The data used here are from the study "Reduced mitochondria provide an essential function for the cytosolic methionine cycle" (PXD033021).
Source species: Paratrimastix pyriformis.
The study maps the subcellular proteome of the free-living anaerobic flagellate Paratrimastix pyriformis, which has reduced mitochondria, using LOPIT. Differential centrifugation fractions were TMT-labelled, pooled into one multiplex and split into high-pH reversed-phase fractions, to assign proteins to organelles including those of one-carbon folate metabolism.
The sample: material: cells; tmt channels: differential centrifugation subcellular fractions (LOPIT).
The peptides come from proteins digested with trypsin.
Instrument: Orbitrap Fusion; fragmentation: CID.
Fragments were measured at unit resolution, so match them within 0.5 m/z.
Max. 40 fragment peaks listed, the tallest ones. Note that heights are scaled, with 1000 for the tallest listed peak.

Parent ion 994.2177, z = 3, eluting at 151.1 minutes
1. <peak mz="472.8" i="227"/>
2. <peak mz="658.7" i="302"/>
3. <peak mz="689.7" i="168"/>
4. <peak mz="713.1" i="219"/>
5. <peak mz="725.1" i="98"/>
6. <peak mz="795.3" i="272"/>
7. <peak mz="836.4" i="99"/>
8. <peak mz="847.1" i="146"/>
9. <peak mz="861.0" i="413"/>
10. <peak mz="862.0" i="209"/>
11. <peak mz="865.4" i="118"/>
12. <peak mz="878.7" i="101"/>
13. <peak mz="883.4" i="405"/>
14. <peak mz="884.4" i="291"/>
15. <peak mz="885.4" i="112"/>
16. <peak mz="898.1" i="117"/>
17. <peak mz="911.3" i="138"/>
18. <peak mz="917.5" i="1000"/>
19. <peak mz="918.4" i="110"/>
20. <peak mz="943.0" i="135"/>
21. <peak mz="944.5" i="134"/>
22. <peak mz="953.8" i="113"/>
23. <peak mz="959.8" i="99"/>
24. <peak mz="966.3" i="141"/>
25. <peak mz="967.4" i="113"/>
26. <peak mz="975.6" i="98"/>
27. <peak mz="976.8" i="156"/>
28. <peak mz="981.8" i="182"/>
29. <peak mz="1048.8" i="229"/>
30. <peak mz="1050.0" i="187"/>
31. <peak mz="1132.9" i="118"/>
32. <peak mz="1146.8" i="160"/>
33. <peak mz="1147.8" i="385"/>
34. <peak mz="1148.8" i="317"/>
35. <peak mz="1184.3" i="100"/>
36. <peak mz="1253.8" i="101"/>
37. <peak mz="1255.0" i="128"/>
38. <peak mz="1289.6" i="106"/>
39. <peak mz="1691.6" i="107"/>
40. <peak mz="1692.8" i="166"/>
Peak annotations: 472.8 (b4(2+)), 658.7 (b8(2+)), 689.7 (y4), 836.4 (y5), 861.0 (b11(2+)), 917.5 (b12(2+)), 944.5 (b4), 966.3 (b13(2+)), 1146.8 (b16(2+)), 1147.8 (y8), 1148.8 (y8 isotope), 1253.8 (b18(2+))
Rank 1: (tmt)-IK(tmt)EN(deam)AGEDC(cam)LMLPLTFVDVK(tmt)
Chance of being right: 85%
Lower-ranked matches: anything else (15%)
Calculated monoisotopic mass: 2979.6270 Da | Error: +1.4 ppm | Intensity explained: 44% | Bond coverage: 8 of 19 | Protein: Narbonolide/10-deoxymethynolide synthase PikA1 (PAPYR_8948, A0ABQ8U9J5) | Species: Paratrimastix pyriformis | Measured neutral mass: 2979.631 Da